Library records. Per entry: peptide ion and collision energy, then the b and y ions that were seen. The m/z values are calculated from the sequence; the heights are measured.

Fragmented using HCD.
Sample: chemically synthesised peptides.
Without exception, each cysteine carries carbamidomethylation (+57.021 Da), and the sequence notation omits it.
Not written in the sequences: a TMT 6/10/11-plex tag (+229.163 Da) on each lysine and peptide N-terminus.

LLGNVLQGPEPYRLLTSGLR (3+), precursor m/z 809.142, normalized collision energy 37
ion at 175.119, 859 = y1; ion at 343.254, 799 = b1; ion at 345.224, 40 = y3; ion at 432.257, 90 = y4; ion at 456.338, 390 = b2; ion at 458.290, 40 = y8^2; ion at 513.360, 150 = b3; ion at 533.304, 130 = y5;
ion at 588.348, 999 = y10^2; ion at 627.403, 829 = b4; ion at 646.388, 130 = y6; ion at 701.396, 70 = y12^2; ion at 726.471, 969 = b5; ion at 729.907, 220 = y13^2; ion at 759.472, 200 = y7; ion at 793.936, 160 = y14^2;
ion at 833.978, 130 = b13^2; ion at 839.555, 480 = b6; ion at 850.478, 140 = y15^2; ion at 890.520, 70 = b14^2; ion at 900.012, 90 = y16^2; ion at 947.062, 90 = b15^2; ion at 957.034, 80 = y17^2; ion at 967.614, 260 = b7;
ion at 985.545, 500 = y18^2; ion at 997.585, 50 = b16^2; ion at 1024.635, 160 = b8; ion at 1042.087, 689 = y19^2; ion at 1069.612, 230 = b18^2; ion at 1126.154, 210 = b19^2; ion at 1250.731, 130 = b10

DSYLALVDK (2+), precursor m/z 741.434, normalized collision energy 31
ion at 345.197, 290 = b1; ion at 376.276, 999 = y1; ion at 432.229, 150 = b2; ion at 491.303, 280 = y2; ion at 590.371, 260 = y3; ion at 595.292, 260 = b3; ion at 703.455, 290 = y4; ion at 708.377, 390 = b4;
ion at 774.492, 370 = y5; ion at 779.414, 420 = b5; ion at 887.576, 190 = y6; ion at 892.498, 290 = b6; ion at 991.566, 180 = b7; ion at 1050.640, 80 = y7; ion at 1106.593, 490 = b8; ion at 1137.672, 170 = y8

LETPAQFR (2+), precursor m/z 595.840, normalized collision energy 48
ion at 175.119, 979 = y1; ion at 322.187, 210 = y2; ion at 343.254, 629 = b1; ion at 450.246, 60 = y3; ion at 472.297, 999 = b2; ion at 521.283, 50 = y4; ion at 573.345, 839 = b3; ion at 618.336, 230 = y5;
ion at 670.397, 60 = b4; ion at 719.383, 110 = y6; ion at 741.434, 140 = b5; ion at 848.426, 40 = y7; ion at 869.493, 20 = b6

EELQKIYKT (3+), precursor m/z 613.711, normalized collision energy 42
ion at 359.213, 539 = b1; ion at 477.323, 370 = y2; ion at 488.255, 999 = b2; ion at 543.832, 709 = b5^2; ion at 555.868, 90 = y5^2; ion at 600.374, 330 = b6^2; ion at 601.339, 559 = b3; ion at 619.897, 130 = y6^2;
ion at 640.387, 749 = y3; ion at 676.439, 190 = y7^2; ion at 681.905, 310 = b7^2; ion at 729.398, 689 = b4; ion at 740.961, 200 = y8^2; ion at 753.471, 500 = y4; ion at 1086.656, 120 = b5; ion at 1362.803, 50 = b7

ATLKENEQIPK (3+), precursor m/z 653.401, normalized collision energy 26
ion at 237.168, 20 = y2^2; ion at 301.207, 60 = b1; ion at 376.276, 40 = y1; ion at 402.255, 30 = b2; ion at 436.802, 60 = b4^2; ion at 473.328, 919 = y2; ion at 501.323, 200 = b5^2; ion at 515.339, 30 = b3;
ion at 558.345, 140 = b6^2; ion at 586.413, 120 = y3; ion at 622.866, 340 = b7^2; ion at 686.895, 629 = b8^2; ion at 714.471, 120 = y4; ion at 722.432, 40 = y8^2; ion at 743.438, 999 = b9^2; ion at 778.974, 50 = y9^2;
ion at 791.964, 10 = b10^2; ion at 829.498, 120 = y10^2; ion at 843.514, 50 = y5; ion at 957.557, 70 = y6; ion at 1086.599, 20 = y7; ion at 1372.784, 10 = b8; ion at 1485.868, 30 = b9

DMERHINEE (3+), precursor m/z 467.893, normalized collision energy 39
ion at 148.060, 240 = y1; ion at 345.197, 270 = b1; ion at 381.194, 869 = b4^2; ion at 449.724, 999 = b5^2; ion at 476.238, 90 = b2; ion at 506.266, 210 = b6^2; ion at 563.287, 390 = b7^2; ion at 605.280, 170 = b3;
ion at 627.809, 50 = b8^2; ion at 761.381, 180 = b4; ion at 898.440, 20 = b5

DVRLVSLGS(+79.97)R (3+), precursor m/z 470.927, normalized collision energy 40
ion at 175.119, 120 = y1; ion at 300.687, 290 = b3^2; ion at 345.197, 999 = b1; ion at 357.229, 60 = b4^2; ion at 406.763, 50 = b5^2; ion at 444.266, 150 = b2; ion at 450.279, 120 = b6^2; ion at 484.258, 30 = y8^2;
ion at 506.821, 60 = b7^2; ion at 535.332, 50 = b8^2; ion at 812.519, 40 = b5

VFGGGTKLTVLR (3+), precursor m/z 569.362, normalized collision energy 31
ion at 175.119, 749 = y1; ion at 288.203, 40 = y2; ion at 329.239, 390 = b1; ion at 387.271, 20 = y3; ion at 476.307, 100 = b2; ion at 479.834, 30 = y6^2; ion at 488.319, 40 = y4; ion at 530.358, 20 = y7^2;
ion at 533.328, 40 = b3; ion at 553.342, 290 = b7^2; ion at 558.869, 20 = y8^2; ion at 587.379, 60 = y9^2; ion at 590.350, 30 = b4; ion at 601.403, 40 = y5; ion at 609.884, 190 = b8^2; ion at 615.890, 280 = y10^2;
ion at 647.371, 30 = b5; ion at 660.408, 370 = b9^2; ion at 689.424, 999 = y11^2; ion at 709.942, 669 = b10^2; ion at 748.419, 20 = b6; ion at 766.484, 819 = b11^2; ion at 1230.773, 10 = y10; ion at 1377.842, 20 = y11